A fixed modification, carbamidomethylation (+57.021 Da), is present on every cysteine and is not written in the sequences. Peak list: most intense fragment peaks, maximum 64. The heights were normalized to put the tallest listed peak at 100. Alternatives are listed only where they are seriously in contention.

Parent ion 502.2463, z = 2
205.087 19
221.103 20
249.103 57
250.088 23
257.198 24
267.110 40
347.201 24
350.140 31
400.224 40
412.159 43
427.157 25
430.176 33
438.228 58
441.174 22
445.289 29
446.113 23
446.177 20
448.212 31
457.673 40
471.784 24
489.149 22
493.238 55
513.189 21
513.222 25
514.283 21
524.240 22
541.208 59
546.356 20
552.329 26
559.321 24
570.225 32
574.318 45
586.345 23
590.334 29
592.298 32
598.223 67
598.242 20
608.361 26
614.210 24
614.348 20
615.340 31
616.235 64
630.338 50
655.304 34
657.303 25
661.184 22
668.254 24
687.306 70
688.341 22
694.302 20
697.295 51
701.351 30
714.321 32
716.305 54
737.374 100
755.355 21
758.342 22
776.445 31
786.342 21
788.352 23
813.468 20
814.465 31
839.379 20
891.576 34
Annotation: y6+ = 574.318; y7+ +Y = 737.374; b2+ +EH = 267.110; b3+ +Y = 430.176; b5+ +DA = 616.235; b7+ +VA = 786.342; b2-H2O+ = 249.103; b3-H2O+ = 412.159; b5-H2O+ = 598.223; b6-H2O+ = 697.295; b8-H2O+ = 839.379; a7+ = 758.342; precursor-H2O++ = 493.238
ID: EHYDAVAAK
Match probability: 98%
Modifications: none
Formula: C44H66N12O15
Theoretical neutral mass: 1002.4771 Da
Precursor error: +1.0 ppm
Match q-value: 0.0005
Precursor neutral mass: 1002.478 Da
Residues whose order the peaks leave open: E1-H2, D4-A5, V6-A7, A8-K9

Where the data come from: enzyme=trypsin. Measurements were performed with timsTOF Pro as the instrument.